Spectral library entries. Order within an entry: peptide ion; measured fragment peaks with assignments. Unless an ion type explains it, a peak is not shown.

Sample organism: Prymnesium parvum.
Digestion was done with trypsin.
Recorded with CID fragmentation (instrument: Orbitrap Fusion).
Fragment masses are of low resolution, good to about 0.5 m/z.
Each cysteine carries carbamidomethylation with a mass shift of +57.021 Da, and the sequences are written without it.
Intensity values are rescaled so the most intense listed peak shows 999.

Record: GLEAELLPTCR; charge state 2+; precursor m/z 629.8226
<peaks>
959.6 <35> y(8)
888.4 <35> y(7)
760.4 <32> y(6) iso1
759.5 <104> y(6)
727.4 <199> b(7) iso1
726.4 <732> b(7)
708.4 <40> b(7)-H2O
647.4 <70> y(5) iso1
646.4 <243> y(5)
620.8 <37> precursor-H2O²⁺
614.3 <48> b(6) iso1
613.3 <242> b(6)
595.3 <29> b(6)-H2O
534.3 <164> y(4) iso1
533.3 <999> y(4)
500.2 <57> b(5)
371.2 <22> b(4)
</peaks>
ID confidence: 99%

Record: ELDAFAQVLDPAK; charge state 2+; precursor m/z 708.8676
<peaks>
1242.6 <152> a(12)
989.5 <124> y(9) iso1
988.5 <369> y(9)
987.5 <608> b(9)
841.5 <374> y(8)
770.4 <159> y(7)
699.9 <274> precursor-H2O²⁺
642.4 <214> y(6)
629.3 <133> b(6)-H2O
543.3 <254> y(5)
431.2 <155> y(4) iso1
430.3 <999> y(4)
330.2 <315> a(3)
315.2 <482> y(3)
</peaks>
ID confidence: 99%

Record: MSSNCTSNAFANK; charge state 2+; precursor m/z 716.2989
<peaks>
1300.4 <376> y(12)
1154.3 <473> b(11)-NH3
953.5 <641> b(9)
852.3 <572> y(8)
751.4 <808> y(7)
707.2 <999> precursor-H2O²⁺
607.3 <779> y(11)²⁺
479.3 <559> y(4)
332.1 <630> y(3)
</peaks>
ID confidence: 99%